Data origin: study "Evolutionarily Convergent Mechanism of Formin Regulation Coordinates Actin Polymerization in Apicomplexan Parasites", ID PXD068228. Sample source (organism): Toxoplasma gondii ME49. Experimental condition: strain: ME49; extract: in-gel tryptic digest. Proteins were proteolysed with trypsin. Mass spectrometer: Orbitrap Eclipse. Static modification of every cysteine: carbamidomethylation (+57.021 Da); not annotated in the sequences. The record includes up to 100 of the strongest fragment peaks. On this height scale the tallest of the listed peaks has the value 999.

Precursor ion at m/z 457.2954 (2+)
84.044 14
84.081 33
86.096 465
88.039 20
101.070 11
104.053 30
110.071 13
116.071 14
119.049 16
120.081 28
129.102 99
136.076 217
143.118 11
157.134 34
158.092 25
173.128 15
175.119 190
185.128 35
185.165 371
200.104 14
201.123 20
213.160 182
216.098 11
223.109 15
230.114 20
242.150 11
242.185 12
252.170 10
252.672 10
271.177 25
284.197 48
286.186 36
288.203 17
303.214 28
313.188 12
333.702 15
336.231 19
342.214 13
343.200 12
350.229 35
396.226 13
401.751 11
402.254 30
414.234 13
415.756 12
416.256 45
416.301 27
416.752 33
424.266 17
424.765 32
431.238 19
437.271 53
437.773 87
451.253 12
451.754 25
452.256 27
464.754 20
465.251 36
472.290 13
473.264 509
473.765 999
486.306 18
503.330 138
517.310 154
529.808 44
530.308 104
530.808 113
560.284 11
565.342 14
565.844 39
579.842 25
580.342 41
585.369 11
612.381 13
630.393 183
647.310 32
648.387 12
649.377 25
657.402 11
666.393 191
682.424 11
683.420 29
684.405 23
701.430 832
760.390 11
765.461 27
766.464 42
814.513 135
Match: VLALTQLR, 99%
Calculated mass: 912.5757 Da
Intensity explained: 44%
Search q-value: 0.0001
Protein: Protein SEY1 homolog (TGME49_314970, S8G2I6)
Species: Toxoplasma gondii
Neutral mass: 912.576 Da
What each peak is:
701.43 → y6+
86.10 → imm L/I
185.17 → a2+
175.12 → y1+
630.39 → y5+
213.16 → b2+
517.31 → y4+
814.51 → y7+
284.20 → b3+
185.13 → LA internal
157.13 → LA-CO internal
683.42 → y6-H2O+
158.09 → y1-NH3+
271.18 → y2-NH3+
684.41 → y6-NH3+
230.11 → TQ internal
288.20 → y2+
84.04 → imm Q-NH3
342.21 → y6-H2O++
414.23 → ALTQ internal
612.38 → y5-H2O+
343.20 → LTQ internal
242.15 → QL internal
101.07 → imm Q
Likely also present: AQLQAVLSEANAR/3 at m/z 457.58, with b2+ 200.10, b3+ 313.19, y4+ 431.24, y6+ 647.31, y7+ 760.39